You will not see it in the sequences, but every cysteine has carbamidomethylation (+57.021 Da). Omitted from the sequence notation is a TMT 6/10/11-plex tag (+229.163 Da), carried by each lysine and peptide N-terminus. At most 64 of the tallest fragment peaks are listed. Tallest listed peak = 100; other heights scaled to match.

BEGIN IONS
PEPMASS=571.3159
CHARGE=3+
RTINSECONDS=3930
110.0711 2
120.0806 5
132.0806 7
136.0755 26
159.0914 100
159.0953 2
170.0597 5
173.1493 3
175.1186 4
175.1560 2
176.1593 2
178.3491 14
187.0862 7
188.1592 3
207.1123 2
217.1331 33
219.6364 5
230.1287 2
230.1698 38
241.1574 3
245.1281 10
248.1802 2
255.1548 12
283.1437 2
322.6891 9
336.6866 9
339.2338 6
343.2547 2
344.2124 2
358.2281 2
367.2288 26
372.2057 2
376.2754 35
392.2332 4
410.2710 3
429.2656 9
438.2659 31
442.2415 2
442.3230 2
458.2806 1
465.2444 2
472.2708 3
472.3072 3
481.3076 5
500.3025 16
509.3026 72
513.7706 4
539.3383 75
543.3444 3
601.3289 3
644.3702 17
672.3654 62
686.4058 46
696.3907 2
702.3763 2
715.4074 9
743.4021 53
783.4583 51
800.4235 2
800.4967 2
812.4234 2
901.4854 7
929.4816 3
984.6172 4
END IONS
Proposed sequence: HAAYAWPFYK
Conf.: 99%
PTMs: only the fixed ones
Calculated monoisotopic mass: 1710.9288 Da
Error: -1.7 ppm
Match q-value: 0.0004
Order not fixed by the main ion series: none
Fragment assignments:
110.07 imm. H
120.08 imm. F
136.08 imm. Y
159.09 imm. W
217.13 internal-PF-CO
219.64 b2^2+
230.17 cleaved tag
245.13 internal-PF
255.15 b3^2+
336.69 b4^2+
339.23 a1
367.23 b1
372.21 b5^2+
376.28 y1
392.23 y4^2+
410.27 a2
438.27 b2
465.24 b6^2+
481.31 a3
509.30 b3
513.77 b7^2+
539.34 y2
644.37 a4
672.37 b4
686.41 y3
715.41 a5
743.40 b5
783.46 y4
901.49 a6
929.48 b6

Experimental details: The study's record names Homo sapiens and Mus musculus. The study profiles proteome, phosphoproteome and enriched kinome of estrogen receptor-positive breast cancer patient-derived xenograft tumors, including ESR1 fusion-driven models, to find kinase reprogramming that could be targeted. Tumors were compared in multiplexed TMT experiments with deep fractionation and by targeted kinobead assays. Conditions of this sample: material: patient-derived xenograft tumor; clinical group: ER-positive breast cancer; fraction: 05. Proteolysis was carried out with trypsin. Data were collected with HCD fragmentation on LTQ Orbitrap.